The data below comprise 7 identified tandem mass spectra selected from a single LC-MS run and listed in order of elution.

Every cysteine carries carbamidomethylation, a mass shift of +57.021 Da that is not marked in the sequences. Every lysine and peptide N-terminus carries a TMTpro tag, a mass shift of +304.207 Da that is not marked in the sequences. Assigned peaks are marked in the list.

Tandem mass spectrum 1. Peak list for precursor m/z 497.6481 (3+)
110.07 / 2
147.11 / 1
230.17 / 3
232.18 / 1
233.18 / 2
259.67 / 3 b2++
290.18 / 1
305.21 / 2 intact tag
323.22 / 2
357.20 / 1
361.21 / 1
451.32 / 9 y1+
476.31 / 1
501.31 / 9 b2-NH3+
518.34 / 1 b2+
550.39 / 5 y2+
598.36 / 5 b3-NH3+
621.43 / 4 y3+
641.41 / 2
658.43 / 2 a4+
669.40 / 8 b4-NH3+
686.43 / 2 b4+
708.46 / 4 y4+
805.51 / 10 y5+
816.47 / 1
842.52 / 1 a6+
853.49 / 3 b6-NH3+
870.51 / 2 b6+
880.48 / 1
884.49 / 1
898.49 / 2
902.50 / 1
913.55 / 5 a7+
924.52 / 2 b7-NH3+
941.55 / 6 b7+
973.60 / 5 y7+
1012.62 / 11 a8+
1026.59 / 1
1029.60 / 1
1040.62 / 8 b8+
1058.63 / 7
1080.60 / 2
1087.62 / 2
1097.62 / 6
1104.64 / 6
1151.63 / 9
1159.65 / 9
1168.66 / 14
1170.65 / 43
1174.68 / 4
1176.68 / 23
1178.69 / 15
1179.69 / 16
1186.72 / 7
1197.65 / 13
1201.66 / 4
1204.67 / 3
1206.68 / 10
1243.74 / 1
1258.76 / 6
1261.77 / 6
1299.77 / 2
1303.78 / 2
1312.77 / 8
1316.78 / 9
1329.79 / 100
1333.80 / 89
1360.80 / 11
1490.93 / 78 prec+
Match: GRPAPSAVK
Confidence: high, 90%
PTMs: only the fixed ones; Calculated mass: 1489.9226 Da; Bond coverage: 6 of 8; Neutral mass: 1489.922 Da

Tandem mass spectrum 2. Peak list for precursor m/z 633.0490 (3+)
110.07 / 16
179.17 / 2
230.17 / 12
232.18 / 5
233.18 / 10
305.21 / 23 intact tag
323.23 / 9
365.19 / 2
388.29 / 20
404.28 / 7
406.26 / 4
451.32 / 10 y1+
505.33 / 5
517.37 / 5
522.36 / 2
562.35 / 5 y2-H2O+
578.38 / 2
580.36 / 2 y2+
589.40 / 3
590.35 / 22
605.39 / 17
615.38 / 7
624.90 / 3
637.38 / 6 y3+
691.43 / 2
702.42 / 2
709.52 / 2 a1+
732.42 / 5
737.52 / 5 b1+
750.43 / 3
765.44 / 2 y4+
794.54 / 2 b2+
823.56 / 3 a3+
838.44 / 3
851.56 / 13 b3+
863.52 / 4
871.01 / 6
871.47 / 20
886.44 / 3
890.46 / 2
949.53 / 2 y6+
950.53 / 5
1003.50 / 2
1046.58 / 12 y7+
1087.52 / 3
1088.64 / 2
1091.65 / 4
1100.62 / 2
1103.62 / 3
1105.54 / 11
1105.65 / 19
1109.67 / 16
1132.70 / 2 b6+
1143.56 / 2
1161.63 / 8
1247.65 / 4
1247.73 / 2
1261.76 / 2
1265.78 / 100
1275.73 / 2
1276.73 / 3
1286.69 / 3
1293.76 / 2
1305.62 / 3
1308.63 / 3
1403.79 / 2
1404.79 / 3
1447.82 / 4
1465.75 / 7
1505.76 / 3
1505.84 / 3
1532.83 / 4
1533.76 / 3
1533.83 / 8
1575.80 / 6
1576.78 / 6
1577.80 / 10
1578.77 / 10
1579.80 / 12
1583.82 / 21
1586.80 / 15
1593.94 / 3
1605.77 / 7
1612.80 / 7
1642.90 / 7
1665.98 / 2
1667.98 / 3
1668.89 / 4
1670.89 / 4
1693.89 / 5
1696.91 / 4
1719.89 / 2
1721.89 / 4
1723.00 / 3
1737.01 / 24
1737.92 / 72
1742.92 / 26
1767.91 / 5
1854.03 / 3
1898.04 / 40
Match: KGGPPSQGEK
Confidence: high, 90%
PTMs: only the fixed ones; Calculated mass: 1896.1250 Da; Bond coverage: 8 of 9; Neutral mass: 1896.125 Da

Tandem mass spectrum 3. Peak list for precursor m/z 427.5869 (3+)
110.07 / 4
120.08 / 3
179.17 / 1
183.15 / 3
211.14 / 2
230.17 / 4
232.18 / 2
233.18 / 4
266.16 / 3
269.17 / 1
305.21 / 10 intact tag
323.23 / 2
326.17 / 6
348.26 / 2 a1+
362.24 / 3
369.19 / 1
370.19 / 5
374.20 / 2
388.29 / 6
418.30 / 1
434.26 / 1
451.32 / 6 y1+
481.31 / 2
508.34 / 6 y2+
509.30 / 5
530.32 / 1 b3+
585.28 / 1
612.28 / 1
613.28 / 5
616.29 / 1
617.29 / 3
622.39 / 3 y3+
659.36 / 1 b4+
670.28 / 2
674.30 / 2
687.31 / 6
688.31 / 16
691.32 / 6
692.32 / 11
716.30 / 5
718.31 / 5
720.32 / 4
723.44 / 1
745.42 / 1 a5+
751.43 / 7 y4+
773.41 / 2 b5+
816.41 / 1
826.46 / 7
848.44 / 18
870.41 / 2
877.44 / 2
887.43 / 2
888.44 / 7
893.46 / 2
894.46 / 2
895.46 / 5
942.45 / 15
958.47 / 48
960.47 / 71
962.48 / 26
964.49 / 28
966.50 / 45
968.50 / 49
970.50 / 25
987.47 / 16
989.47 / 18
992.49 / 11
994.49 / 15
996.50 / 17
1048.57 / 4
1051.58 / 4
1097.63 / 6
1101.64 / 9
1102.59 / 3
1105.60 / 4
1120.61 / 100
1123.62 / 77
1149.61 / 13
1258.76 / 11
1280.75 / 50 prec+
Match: APGENGK
Confidence: high, 90%
PTMs: only the fixed ones; Calculated mass: 1279.7381 Da; Bond coverage: 4 of 6; Neutral mass: 1279.739 Da

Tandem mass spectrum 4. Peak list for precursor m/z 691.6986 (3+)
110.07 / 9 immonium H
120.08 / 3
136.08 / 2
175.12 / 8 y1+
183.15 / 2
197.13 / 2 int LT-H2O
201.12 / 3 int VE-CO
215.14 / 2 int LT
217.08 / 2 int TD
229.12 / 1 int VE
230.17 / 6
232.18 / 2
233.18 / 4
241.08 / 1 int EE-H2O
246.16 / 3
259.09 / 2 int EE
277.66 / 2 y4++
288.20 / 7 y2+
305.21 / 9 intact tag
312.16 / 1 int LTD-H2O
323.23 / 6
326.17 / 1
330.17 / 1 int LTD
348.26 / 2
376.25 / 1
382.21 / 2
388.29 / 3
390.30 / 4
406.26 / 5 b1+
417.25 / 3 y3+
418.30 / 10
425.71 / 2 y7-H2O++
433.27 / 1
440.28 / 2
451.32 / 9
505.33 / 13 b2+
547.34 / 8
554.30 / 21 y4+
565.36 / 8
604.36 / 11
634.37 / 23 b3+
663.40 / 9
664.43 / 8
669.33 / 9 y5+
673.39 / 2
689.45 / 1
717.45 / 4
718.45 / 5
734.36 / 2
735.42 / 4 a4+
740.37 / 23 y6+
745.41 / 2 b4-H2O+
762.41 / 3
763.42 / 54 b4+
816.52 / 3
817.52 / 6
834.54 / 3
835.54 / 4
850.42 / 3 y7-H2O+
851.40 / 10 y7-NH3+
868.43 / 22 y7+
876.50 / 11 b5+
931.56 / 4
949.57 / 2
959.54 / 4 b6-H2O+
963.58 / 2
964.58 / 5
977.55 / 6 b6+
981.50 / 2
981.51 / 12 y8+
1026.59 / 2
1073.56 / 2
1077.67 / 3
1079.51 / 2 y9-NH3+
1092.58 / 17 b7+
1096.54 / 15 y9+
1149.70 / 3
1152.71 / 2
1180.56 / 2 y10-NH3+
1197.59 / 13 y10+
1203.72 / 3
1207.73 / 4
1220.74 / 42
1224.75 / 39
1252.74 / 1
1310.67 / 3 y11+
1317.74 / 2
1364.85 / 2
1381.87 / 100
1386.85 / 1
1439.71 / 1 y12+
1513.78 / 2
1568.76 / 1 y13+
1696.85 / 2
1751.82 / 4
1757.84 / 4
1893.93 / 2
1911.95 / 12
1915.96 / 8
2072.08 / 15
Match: TVEELTDLQADHELR
Confidence: very high, 99%
PTMs: only the fixed ones; Calculated mass: 2072.0711 Da; Bond coverage: 14 of 14; Neutral mass: 2072.074 Da

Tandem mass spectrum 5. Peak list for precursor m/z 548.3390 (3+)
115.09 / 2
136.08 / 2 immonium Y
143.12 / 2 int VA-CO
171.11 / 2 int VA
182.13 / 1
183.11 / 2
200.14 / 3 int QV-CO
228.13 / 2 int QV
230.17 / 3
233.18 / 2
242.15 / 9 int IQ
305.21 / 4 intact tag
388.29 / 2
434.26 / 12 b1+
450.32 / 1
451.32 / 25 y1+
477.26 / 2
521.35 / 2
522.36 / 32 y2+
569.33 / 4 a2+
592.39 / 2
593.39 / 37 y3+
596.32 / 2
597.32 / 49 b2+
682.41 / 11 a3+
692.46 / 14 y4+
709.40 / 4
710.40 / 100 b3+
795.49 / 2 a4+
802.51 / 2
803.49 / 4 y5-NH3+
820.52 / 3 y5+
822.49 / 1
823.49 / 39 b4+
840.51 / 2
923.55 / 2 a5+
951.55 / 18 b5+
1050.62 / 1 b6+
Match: EYIIQVAAK
Confidence: very high, 99%
PTMs: only the fixed ones; Calculated mass: 1641.9951 Da; Bond coverage: 8 of 8; Neutral mass: 1641.995 Da

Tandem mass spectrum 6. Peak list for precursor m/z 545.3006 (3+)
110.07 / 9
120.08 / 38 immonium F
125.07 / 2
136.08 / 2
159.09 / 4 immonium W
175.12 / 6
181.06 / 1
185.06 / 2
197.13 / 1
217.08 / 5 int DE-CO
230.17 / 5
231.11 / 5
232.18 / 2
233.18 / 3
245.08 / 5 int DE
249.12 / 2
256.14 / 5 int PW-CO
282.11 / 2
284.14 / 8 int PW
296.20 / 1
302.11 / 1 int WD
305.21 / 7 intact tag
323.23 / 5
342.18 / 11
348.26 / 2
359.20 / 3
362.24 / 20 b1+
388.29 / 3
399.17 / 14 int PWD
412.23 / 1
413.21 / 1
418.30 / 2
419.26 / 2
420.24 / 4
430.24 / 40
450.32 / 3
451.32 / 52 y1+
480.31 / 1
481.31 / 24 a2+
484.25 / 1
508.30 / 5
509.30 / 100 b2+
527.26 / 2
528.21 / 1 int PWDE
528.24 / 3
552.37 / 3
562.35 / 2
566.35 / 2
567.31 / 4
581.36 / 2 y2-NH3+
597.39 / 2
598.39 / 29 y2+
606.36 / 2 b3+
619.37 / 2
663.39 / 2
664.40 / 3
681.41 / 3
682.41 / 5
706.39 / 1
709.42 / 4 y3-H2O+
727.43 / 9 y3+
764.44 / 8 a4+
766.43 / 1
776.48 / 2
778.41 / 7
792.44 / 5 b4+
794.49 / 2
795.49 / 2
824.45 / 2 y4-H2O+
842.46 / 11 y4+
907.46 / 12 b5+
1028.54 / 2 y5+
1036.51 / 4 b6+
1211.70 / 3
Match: GFPWDEFK
Confidence: very high, 99%
PTMs: only the fixed ones; Calculated mass: 1632.8797 Da; Bond coverage: 7 of 7; Neutral mass: 1632.880 Da

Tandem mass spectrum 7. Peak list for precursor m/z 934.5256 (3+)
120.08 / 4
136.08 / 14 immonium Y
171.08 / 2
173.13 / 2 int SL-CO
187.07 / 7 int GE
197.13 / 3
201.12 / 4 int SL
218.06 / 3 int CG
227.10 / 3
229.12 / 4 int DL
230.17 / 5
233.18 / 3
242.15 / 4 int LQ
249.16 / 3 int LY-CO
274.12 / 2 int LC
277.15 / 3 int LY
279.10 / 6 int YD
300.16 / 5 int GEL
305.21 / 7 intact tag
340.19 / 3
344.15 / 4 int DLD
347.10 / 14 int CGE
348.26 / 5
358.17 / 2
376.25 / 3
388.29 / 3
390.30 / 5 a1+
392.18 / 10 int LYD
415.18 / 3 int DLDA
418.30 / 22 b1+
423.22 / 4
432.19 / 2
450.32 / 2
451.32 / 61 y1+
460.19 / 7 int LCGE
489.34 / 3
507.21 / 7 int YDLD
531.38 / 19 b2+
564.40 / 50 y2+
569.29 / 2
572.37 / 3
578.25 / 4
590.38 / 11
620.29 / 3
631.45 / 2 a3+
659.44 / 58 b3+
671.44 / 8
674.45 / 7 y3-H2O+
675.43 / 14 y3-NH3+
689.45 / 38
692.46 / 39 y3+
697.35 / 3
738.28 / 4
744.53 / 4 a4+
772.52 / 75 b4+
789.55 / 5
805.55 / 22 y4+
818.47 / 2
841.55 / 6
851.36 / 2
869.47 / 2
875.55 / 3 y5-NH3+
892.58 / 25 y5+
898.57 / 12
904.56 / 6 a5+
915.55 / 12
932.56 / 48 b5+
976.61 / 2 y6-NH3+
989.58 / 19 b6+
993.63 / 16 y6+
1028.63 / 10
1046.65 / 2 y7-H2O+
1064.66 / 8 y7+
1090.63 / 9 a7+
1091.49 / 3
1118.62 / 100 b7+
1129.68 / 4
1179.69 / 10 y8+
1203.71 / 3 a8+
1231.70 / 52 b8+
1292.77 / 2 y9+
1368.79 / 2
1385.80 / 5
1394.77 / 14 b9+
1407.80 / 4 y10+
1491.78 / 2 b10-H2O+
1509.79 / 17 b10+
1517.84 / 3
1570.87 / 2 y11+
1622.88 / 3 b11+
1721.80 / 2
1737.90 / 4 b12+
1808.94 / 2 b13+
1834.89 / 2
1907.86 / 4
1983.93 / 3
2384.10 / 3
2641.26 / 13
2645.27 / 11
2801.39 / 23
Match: ILQLCGELYDLDATSLQLK
Confidence: very high, 99%
PTMs: only the fixed ones; Calculated mass: 2800.5542 Da; Bond coverage: 18 of 18; Neutral mass: 2800.555 Da

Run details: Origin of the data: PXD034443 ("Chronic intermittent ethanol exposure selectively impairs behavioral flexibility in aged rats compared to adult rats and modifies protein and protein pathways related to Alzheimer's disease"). The sample is from Rattus norvegicus. Recorded for this sample: material: hippocampus; time: aged (70 weeks old at start); tmt mix: ethanol gavage and water gavage rats; fraction: 10. Enzyme used for proteolysis: trypsin. MS used: Q Exactive HF.